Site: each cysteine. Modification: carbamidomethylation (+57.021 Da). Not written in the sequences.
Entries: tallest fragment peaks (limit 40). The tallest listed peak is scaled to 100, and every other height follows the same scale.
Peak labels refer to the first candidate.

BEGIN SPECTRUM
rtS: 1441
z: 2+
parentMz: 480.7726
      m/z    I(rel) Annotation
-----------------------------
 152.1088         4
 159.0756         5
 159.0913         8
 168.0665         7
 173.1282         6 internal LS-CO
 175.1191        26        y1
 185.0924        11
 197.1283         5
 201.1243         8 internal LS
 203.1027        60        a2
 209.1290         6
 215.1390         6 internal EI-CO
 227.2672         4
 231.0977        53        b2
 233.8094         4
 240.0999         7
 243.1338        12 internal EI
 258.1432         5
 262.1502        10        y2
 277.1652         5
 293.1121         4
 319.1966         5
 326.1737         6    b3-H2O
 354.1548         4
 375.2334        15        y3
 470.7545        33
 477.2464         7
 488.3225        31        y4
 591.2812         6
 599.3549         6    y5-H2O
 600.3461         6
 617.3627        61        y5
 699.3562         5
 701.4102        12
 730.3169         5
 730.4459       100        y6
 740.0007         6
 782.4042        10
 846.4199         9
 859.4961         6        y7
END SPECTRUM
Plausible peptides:
1) TEIELLSR (prob. 70%)
2) TEIEILSR (prob. 30%)
Leucine and isoleucine cannot be told apart here.

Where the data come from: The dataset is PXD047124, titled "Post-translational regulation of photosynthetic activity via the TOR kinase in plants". This one is from Nicotiana benthamiana. Experimental condition: material: leaf; treatment: biotin labelling; extract: streptavidin enrichment of biotinylated proteins. Proteins were digested with trypsin. Fragmentation by HCD; spectra measured on Q Exactive.